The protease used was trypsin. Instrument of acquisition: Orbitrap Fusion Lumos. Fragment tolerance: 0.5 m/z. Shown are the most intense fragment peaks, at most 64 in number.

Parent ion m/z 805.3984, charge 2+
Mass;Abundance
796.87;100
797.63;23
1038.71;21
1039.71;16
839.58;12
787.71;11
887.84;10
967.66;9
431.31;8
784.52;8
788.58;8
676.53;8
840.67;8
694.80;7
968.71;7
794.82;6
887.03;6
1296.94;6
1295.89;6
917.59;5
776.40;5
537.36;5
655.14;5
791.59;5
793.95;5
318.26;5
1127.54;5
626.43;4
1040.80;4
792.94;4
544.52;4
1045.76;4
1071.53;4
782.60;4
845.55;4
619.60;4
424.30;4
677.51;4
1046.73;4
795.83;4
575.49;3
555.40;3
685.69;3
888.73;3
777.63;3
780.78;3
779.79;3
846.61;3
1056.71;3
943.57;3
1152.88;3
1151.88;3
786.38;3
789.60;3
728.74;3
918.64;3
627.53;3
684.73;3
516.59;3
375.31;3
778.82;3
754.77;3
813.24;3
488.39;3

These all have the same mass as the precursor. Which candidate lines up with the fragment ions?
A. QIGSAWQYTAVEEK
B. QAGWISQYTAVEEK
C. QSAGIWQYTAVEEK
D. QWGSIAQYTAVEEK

QWGSIAQYTAVEEK, labeled D.

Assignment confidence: 0.99
Matched peaks: y5 575.49, y6 676.53, y7 839.58, y8 967.66, y9 1038.71, y10 1151.88, y12 1295.89, b5-NH3 555.40, b6-NH3 626.43, b8-NH3 917.59, a4 431.31, a5 544.52, p-H2O++ 796.87, y6 isotope 677.51, y7 isotope 840.67, b8-NH3 isotope 918.64, y8 isotope 968.71, y9 isotope 1039.71, y12 isotope 1296.94